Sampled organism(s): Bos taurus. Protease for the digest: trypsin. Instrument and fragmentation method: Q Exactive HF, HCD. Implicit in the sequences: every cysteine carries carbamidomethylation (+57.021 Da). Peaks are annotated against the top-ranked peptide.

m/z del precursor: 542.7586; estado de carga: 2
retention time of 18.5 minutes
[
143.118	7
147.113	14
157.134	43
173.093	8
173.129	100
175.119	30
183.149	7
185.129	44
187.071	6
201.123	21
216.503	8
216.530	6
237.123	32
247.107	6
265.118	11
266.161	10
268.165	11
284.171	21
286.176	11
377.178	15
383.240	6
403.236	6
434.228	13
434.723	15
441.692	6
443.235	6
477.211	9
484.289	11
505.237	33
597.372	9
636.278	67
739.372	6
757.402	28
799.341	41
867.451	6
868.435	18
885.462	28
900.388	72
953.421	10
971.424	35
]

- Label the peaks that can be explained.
  - y1 +R, 175.119
- y3 +SD, 377.178
- y4 +Q, 505.237
- y5 +M, 636.278
- y6 +Y, 799.341
- y7 +T, 900.388
- y8 +A, 971.424
- b2 +IA, 185.129
- b3 +T, 286.176
- y7-H2O²⁺, 441.692
- y8-H2O, 953.421
- y8-H2O²⁺, 477.211
- b3-H2O, 268.165
- a2, 157.134
- internal AT, 173.093
- internal TY-CO, 237.123
- internal TY-H2O, 247.107
- internal TY, 265.118

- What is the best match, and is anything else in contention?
  IATYMQSDR - near certain

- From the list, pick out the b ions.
  b2 and b3.

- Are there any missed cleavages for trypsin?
  None present.

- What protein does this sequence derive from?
  Glutathione S-transferase (GSTM3, Q2KIV8), residues 198 to 206.

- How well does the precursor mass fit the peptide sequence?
  The theoretical m/z is 542.7582, which gives an error of +0.7 ppm.